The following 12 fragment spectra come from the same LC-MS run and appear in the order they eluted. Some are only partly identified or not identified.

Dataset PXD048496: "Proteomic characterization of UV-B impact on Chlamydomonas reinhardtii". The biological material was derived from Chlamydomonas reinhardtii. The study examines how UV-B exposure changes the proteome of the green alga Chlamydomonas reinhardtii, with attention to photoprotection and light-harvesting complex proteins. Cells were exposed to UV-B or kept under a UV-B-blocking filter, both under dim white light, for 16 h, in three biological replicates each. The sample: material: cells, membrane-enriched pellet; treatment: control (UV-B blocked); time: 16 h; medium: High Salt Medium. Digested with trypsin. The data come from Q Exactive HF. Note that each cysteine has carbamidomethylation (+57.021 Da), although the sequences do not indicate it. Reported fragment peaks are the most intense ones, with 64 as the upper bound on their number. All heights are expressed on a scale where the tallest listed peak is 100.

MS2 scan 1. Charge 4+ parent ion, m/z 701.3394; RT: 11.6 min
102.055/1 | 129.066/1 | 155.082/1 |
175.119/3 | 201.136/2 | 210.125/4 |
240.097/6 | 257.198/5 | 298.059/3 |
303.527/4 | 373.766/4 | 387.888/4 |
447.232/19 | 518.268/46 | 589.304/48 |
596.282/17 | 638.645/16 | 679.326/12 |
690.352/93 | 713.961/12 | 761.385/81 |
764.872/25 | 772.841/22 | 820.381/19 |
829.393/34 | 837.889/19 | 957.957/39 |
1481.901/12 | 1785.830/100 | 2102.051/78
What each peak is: 175.12 y1 +R, 447.23 y4 +GSQ, 518.27 y5 +A, 589.30 y6 +A, 690.35 y7 +T, 761.39 y8 +A, 764.87 b14^2+, 829.39 b15^2+ +E, 1785.83 b16 +Q, 638.65 b17^3+ +Q, 820.38 b15-18^2+, 129.07 int. GA, 102.06 imm E
Top hit: KLEPIEEDTAHHGAEQQQATAAGSQR - probable
Modified residues: none | Share of listed intensity explained: 67% | Bond coverage: 10 of 25 | Taxon: Chlamydomonas reinhardtii | Order taken from the database: K1-A14, G23-Q25

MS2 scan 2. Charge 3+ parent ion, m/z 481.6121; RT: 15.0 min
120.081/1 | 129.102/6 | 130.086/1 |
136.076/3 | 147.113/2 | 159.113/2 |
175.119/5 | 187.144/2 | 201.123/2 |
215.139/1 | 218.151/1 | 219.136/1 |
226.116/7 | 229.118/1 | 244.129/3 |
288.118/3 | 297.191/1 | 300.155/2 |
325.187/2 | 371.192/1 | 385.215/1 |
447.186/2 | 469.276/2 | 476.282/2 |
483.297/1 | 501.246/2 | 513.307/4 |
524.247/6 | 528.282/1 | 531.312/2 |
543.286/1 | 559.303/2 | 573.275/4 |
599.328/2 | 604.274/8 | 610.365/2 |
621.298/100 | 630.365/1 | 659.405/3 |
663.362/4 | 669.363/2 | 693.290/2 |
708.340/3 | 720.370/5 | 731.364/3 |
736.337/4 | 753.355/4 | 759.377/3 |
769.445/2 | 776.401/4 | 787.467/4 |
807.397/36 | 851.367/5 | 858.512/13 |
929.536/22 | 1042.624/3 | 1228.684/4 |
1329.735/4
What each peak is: 147.11 y1 +K, 218.15 y2 +A, 531.31 y5 +EIA, 659.41 y6 +K, 787.47 y7 +Q, 858.51 y8 +A, 929.54 y9 +A, 1042.62 y10 +I, 1228.68 y12 +AD, 1329.74 y13 +T, 215.14 b2 +LT, 129.10 y1-18, 130.09 y1-17, 201.12 y2-17, 513.31 y5-18, 769.45 y7-18, 187.14 a2, 288.12 int. TAD, 300.16 int. ADI, 371.19 int. ADIA
Top hit: LTADIAAQKEIAAK - confident
Modified residues: none | Share of listed intensity explained: 26% | Bond coverage: 10 of 13 | Taxon: Chlamydomonas reinhardtii | Order taken from the database: A3-D4, E10-A12

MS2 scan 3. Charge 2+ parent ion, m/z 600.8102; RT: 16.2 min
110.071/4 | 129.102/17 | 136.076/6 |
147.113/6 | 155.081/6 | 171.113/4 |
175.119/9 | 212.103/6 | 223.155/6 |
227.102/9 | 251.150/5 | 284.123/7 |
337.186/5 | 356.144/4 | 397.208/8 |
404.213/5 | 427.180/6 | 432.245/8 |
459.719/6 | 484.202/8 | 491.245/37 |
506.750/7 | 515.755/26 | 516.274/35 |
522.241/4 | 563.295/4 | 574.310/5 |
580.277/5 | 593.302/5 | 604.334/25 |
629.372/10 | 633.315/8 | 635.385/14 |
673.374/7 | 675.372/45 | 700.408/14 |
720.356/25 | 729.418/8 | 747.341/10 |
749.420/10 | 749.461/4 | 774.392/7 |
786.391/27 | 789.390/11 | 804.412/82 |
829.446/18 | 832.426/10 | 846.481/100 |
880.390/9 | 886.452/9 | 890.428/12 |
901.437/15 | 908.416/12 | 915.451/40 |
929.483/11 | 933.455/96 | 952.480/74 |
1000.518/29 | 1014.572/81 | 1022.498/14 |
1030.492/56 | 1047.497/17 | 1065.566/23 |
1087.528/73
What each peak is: 147.11 y1 +K, 404.21 y3 +QE, 491.25 y4 +S, 604.33 y5 +L, 675.37 y6 +A, 804.41 y7 +E, 933.46 y8 +E, 1030.49 y9 +P, 515.76 y9^2+, 1087.53 y10 +G, 171.11 b2 +IG, 397.21 b4 +PE, 129.10 y1-18, 786.39 y7-18, 915.45 y8-18, 506.75 y9-18^2+, 155.08 int. GP, 227.10 int. PE, 284.12 int. GPE, 356.14 int. PEE, 427.18 int. PEEA
Top hit: IGPEEALSQEK - confident
Modified residues: none | Share of listed intensity explained: 46% | Bond coverage: 9 of 10 | Order taken from the database: Q9-E10

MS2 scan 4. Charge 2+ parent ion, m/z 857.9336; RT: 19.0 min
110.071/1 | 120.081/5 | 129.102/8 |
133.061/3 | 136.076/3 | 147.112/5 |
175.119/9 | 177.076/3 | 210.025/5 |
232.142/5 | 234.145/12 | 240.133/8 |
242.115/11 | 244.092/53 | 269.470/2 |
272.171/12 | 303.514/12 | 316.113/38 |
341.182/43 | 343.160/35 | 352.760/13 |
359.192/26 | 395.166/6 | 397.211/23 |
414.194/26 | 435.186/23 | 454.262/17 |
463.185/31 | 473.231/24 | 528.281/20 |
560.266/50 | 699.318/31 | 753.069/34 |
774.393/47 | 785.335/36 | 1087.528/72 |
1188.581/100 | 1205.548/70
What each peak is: 147.11 y1 +K, 359.19 y3 +PD, 473.23 y4 +N, 560.27 y5 +S, 774.39 y7 +TL, 1087.53 y10 +NQA, 1188.58 y11 +T, 244.09 b2 +DQ, 343.16 b3 +V, 414.19 b4 +A, 129.10 y1-18, 341.18 y3-18
Top hit: DQVALTNQATLSNPDK - confident
Modified residues: none | Share of listed intensity explained: 53% | Bond coverage: 10 of 15 | Order taken from the database: D1-Q2, N7-A9, T10-L11, P14-D15

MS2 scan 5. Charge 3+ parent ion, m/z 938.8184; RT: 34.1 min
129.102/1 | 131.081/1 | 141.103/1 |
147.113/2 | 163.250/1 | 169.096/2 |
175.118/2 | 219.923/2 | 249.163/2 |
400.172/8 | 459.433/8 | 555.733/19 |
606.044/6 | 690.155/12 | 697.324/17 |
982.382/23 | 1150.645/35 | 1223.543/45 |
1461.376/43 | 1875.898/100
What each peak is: 147.11 y1 +K, 1150.65 y10, 982.38 b10, 555.73 b11^2+ +Q, 1223.54 b12 +L, 697.32 b14^2+ +IG, 129.10 y1-18, 131.08 a2
Top hit: SADGDEGGRHQLIGATVGSDNKLYIIK - possible

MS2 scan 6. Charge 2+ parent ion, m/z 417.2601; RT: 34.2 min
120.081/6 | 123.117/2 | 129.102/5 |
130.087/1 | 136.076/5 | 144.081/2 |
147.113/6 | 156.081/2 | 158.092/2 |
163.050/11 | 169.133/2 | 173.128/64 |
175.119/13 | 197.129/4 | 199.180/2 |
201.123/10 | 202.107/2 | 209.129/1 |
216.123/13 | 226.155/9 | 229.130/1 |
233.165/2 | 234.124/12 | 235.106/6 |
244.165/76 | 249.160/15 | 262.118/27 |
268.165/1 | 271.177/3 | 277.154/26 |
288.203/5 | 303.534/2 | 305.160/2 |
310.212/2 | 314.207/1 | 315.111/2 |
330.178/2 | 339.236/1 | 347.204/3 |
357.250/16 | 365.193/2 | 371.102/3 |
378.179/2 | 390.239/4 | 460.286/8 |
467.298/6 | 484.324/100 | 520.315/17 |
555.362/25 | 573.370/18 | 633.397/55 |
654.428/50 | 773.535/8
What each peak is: 147.11 y1 +K, 244.17 y2 +P, 357.25 y3 +L, 520.32 y4 +Y, 633.40 y5 +L, 201.12 b2 +SI, 314.21 b3 +L, 129.10 y1-18, 130.09 y1-17, 226.16 y2-18, 339.24 y3-18, 173.13 a2, 390.24 int. ILY, 136.08 imm Y
Top hit: SILYLPK - confident
Modified residues: none | Share of listed intensity explained: 41% | Bond coverage: 5 of 6 | Taxon: Chlamydomonas reinhardtii | Order taken from the database: S1-I2

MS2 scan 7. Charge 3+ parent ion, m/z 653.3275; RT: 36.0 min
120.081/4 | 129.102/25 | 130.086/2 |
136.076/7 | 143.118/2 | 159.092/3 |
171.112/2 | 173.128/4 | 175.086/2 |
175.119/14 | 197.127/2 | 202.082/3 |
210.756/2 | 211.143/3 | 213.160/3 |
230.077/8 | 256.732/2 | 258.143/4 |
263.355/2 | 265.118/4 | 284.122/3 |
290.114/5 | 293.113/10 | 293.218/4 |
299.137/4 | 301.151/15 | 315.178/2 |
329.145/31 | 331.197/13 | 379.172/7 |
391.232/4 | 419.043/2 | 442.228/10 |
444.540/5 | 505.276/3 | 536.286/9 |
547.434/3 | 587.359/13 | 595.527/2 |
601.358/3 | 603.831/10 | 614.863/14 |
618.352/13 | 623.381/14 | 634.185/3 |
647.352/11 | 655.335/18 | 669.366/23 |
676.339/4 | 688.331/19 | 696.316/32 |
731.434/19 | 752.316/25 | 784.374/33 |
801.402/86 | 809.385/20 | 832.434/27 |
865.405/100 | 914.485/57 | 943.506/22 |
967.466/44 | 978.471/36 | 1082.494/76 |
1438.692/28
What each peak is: 175.12 y1 +R, 536.29 y4 +FVD, 696.32 y5 +C, 809.39 y6 +L, 967.47 y8 +TG, 1082.49 y9 +D, 1438.69 y12 +LDK, 784.37 y13^2+ +E, 391.23 b3 +VKY, 211.14 b2-17, 120.08 imm F, 136.08 imm Y
Top hit: VKYELDKDTGLCFVDR - confident
Modified residues: only the fixed ones | Share of listed intensity explained: 28% | Bond coverage: 8 of 15 | Taxon: Chlamydomonas reinhardtii | Order taken from the database: V1-Y3, L5-K7, T9-G10, F13-D15

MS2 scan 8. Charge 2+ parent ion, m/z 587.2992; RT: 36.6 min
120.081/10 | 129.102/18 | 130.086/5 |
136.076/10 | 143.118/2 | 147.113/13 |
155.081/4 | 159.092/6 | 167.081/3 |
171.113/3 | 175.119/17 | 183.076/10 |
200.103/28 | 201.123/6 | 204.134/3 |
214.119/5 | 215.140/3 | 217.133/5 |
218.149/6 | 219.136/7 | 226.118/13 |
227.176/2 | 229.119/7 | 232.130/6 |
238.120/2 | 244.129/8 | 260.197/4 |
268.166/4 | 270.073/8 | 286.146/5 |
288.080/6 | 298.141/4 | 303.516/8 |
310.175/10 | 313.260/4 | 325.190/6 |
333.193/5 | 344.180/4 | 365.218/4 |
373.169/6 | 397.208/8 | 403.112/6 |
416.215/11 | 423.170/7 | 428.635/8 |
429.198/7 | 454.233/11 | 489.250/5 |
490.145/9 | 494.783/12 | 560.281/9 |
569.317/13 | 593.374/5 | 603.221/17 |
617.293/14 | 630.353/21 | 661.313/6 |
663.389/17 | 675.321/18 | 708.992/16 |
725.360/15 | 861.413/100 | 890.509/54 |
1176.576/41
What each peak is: 147.11 y1 +K, 310.18 y2 +Y, 397.21 y3 +S, 454.23 y4 +G, 617.29 y5 +Y, 861.41 y7 +PF, 200.10 b2 +AQ, 129.10 y1-18, 130.09 y1-17, 183.08 b2-17, 120.08 imm F, 136.08 imm Y
Top hit: AQIPFYGSYK - confident
Modified residues: none | Share of listed intensity explained: 33% | Bond coverage: 7 of 9 | Taxon: Chlamydomonas reinhardtii | Order taken from the database: A1-Q2, P4-F5

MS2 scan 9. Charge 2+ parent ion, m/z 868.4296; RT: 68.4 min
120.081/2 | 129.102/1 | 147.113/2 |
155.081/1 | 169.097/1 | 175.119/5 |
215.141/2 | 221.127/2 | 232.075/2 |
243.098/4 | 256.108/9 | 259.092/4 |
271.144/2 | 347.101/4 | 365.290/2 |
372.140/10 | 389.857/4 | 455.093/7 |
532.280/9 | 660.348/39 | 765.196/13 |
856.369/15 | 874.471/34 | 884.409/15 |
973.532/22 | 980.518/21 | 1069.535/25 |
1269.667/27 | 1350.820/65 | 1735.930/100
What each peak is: 175.12 y1 +R, 532.28 y6, 660.35 y8 +GA, 874.47 y10 +TL, 973.53 y11 +V, 243.10 b2 +(ac)-AE, 372.14 b3 +E
Top hit: (ac)-AEEYDLVTLGAGSGGVR - probable
Modified residues: acetylation on the N-terminus | Share of listed intensity explained: 27% | Bond coverage: 7 of 16 | Taxon: Chlamydomonas reinhardtii | Order taken from the database: A1-E2, Y4-L6, T8-L9, G10-A11, G12-V16

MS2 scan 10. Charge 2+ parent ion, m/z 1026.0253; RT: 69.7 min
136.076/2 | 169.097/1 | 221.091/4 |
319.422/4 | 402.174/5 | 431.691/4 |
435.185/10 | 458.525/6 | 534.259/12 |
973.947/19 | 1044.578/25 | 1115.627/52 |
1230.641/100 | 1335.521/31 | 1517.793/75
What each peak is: 1044.58 y11, 1115.63 y12 +A, 1230.64 y13 +D, 1517.79 y16 +STV, 221.09 b2 +GY, 435.19 b4 +VD, 534.26 b5 +V, 136.08 imm Y
Top hit: GYVDVSTVDAATSQAVAAAVR - probable
Modified residues: none | Share of listed intensity explained: 80% | Bond coverage: 6 of 20 | Taxon: Chlamydomonas reinhardtii | Order taken from the database: G1-Y2, V3-D4, S6-V8, A11-R21

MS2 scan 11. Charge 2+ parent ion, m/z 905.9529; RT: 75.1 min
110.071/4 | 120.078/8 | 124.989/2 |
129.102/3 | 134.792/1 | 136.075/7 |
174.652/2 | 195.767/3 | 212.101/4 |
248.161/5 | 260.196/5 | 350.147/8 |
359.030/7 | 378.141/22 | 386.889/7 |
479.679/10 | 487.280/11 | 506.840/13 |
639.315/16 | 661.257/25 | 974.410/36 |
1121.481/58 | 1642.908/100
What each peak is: 260.20 y2 +LK, 378.14 b3 +(pyro)-QEH, 661.26 b6 +PAD, 974.41 b9 +AIE, 1121.48 b10 +F, 129.10 y1-18, 350.15 a3, 110.07 imm H, 136.08 imm Y
Top hit: (pyro)-QEHPADAIEFPYAVLK - probable
Modified residues: cyclisation to pyroglutamate on the N-terminus | Share of listed intensity explained: 47% | Bond coverage: 5 of 15 | Taxon: Chlamydomonas reinhardtii | Order taken from the database: Q1-H3, P4-D6, A7-E9, P11-V14, L15-K16

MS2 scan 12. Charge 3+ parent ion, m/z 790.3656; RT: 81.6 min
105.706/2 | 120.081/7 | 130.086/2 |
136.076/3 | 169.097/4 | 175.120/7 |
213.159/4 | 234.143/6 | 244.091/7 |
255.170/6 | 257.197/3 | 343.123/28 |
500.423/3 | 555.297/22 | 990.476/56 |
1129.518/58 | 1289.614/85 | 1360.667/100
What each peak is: 175.12 y1 +R, 555.30 y5, 990.48 y9, 1289.61 y12 +EGI, 1360.67 y13 +A, 136.08 imm Y
Top hit: ESNLYCEIAEGINSYAVGSHR - probable
Modified residues: only the fixed ones | Share of listed intensity explained: 68% | Bond coverage: 5 of 20 | Taxon: Chlamydomonas reinhardtii | Order taken from the database: E1-I8, E10-I12, N13-A16, V17-H20